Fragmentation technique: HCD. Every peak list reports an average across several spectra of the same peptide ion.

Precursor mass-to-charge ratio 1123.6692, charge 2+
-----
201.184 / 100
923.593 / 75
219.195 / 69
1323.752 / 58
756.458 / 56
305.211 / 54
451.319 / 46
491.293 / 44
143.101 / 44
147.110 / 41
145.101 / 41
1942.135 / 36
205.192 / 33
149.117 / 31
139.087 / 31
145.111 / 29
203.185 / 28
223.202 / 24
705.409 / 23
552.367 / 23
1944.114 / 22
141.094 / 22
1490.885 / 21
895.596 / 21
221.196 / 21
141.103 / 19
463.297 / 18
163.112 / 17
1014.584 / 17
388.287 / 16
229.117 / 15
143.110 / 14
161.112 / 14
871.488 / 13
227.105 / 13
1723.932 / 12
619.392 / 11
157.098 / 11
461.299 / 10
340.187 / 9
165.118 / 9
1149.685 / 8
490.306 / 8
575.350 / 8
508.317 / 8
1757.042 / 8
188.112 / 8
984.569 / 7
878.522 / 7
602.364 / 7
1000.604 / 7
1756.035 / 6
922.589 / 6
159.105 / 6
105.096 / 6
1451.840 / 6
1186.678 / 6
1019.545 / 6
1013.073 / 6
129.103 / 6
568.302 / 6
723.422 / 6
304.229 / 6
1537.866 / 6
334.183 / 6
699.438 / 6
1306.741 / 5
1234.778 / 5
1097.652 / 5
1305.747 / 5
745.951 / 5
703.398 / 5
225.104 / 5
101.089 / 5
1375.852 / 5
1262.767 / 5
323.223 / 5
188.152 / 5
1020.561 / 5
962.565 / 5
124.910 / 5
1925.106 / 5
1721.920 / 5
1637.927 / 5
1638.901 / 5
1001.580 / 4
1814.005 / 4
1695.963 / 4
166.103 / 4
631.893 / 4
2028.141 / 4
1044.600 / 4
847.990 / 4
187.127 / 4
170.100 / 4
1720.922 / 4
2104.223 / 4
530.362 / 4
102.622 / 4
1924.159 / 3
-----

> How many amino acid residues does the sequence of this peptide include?
A total of 11 residues.

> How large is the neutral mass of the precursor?
Using (m/z − 1.00728) × 2, the mass is 2245.324 Da.

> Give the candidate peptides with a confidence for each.
#1 [iTRAQ8plex]-WK[iTRAQ8plex]PEILDGFTK[iTRAQ8plex] - near certain

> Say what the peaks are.
923.593 b2 | 1323.752 y9 | 756.458 y4 | 305.211 intact tag | 451.319 y1 | 491.293 b1 | 552.367 y2 | 1490.885 b7 | 895.596 a2 | 463.297 a1 | 871.488 y5 | 340.187 int. PEI | 1149.685 b4 | 1757.042 y10 M+1 | 984.569 y6 | 878.522 y10^2+ | 1756.035 y10 | 568.302 int. PEILD | 699.438 y3 | 1306.741 y9-NH3 | 1234.778 a5 | 1097.652 y7 | 1305.747 y9-H2O | 745.951 b7^2+ | 1375.852 b6 | 1262.767 b5 | 631.893 b5^2+ | 847.990 b9^2+

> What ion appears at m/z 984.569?
That peak, m/z 984.569, is y6: the last 6 residues (LDGFTK), charge 1+.

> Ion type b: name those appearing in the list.
b1, b2, b4, b5, b6, b7 and b9.

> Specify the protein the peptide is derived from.
Oligoribonuclease (orn, P0A784), residues 144 to 154.